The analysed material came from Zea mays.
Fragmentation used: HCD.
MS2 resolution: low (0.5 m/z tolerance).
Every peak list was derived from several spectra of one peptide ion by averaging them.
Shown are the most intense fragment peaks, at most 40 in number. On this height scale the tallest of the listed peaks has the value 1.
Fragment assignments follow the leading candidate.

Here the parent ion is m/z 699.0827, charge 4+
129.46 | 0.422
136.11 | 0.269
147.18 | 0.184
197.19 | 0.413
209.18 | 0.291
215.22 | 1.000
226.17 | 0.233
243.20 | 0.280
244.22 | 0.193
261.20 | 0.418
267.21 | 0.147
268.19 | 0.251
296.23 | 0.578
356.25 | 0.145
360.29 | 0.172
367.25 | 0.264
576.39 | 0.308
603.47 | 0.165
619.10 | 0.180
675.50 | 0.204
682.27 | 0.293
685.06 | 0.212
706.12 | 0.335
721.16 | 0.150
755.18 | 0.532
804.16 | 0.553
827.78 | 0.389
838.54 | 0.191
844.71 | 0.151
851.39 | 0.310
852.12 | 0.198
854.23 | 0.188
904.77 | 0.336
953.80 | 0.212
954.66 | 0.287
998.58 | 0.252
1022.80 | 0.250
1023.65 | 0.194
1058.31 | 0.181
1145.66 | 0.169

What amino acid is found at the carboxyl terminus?
Lysine [K].

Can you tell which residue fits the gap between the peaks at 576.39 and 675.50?
A gap of 99.11 fits valine (V), residue mass 99.07.

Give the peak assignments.
136.11 [immonium Y]; 147.18 [y1]; 215.22 [a2]; 243.20 [b2]; 261.20 [y2]; 296.23 [b3-H2O]; 360.29 [y3]; 367.25 [b4-H2O]; 576.39 [y5]; 603.47 [y15+++]; 675.50 [y6]; 682.27 [y17+++]; 706.12 [y18+++]; 721.16 [y12++]; 755.18 [y19+++]; 804.16 [y20+++]; 827.78 [y21+++]; 838.54 [y7]; 851.39 [y22+++]; 854.23 [y14++]; 904.77 [y15++]; 998.58 [y8]; 1022.80 [y17++]; 1058.31 [y18++]; 1145.66 [y9]

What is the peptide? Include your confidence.
ELAAFFAHVTHETGHFC[Carbamidomethyl]YVSEVNK (secure)

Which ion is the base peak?
The peak at m/z 215.22 belongs to a2, i.e. the first 2 residues (EL), charge 1+, minus CO.